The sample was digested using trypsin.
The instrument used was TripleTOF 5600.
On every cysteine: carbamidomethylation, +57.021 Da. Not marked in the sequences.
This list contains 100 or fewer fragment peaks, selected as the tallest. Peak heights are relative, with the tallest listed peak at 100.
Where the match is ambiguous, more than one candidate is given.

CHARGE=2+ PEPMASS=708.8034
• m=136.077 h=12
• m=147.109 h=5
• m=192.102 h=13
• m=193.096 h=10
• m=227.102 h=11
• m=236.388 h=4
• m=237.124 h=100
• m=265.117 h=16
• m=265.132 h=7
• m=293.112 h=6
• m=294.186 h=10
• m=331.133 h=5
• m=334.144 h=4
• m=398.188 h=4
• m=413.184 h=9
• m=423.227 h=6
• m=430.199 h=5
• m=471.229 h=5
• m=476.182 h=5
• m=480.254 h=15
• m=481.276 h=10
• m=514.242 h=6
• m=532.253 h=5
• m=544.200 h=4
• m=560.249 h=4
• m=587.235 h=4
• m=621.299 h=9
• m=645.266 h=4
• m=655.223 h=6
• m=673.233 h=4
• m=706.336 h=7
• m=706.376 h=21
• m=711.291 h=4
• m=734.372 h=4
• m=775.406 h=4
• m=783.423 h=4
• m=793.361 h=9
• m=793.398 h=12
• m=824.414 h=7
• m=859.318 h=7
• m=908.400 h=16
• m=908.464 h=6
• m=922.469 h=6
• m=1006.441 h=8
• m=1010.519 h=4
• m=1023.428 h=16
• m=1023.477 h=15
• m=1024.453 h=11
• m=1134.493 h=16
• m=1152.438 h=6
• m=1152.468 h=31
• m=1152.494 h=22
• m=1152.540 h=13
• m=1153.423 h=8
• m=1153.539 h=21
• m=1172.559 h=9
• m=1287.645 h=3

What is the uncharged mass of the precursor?
Mass (neutral) 1415.592 Da, computed as (m/z − 1.00728) × 2.

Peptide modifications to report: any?
Modifications to report: none.

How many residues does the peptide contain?
Its length is 11 residues.

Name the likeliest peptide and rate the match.
TYEDDSPEWFK (firm, 99%)

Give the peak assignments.
ion	m/z
immonium Y	136.077
y1	147.109
a2	237.124
b2	265.117
y2	294.186
y3	480.254
internal PEWF	560.249
y6	793.398
y7	908.400
y8	1023.428
y9-H2O	1134.493
y9	1152.494

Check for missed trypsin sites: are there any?
None present.

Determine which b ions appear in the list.
b2.

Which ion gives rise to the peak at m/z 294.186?
Ion y2 is the peak at m/z 294.186: the last 2 residues (FK), charge 1+.

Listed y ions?
y1, y2, y3, y6, y7, y8 and y9.